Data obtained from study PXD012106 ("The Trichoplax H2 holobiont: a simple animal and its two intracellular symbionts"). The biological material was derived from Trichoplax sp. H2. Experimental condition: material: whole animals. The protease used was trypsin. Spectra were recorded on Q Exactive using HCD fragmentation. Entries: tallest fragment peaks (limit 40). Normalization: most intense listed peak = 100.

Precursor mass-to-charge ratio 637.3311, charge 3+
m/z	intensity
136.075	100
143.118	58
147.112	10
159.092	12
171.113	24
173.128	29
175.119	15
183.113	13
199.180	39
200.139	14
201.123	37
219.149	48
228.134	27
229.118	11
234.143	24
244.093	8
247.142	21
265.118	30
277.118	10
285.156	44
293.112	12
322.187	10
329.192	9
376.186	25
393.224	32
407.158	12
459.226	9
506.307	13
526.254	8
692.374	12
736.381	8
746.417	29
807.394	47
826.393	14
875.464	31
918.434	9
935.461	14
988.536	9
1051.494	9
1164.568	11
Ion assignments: y1 = 147.112; y7 = 736.381; y9 = 1051.494; y9 2+ = 526.254; y10 = 1164.568; b6 = 746.417; a2 = 199.180; int. NEY = 407.158; imm(Y) = 136.075; imm(W) = 159.092
Top hit: LINEYLLWEGDFGGRK - 0.90
PTMs: none | Elemental formula: C89H132N22O25 | Precursor error: -1.0 ppm | Bonds covered: 4 of 15 | Protein match: Elongation factor 1-gamma (TRIADDRAFT_63207, B3RJK0) | Residues: 423-438 | Order not shown by the fragments: L1-L6, W8-E9, G10-R15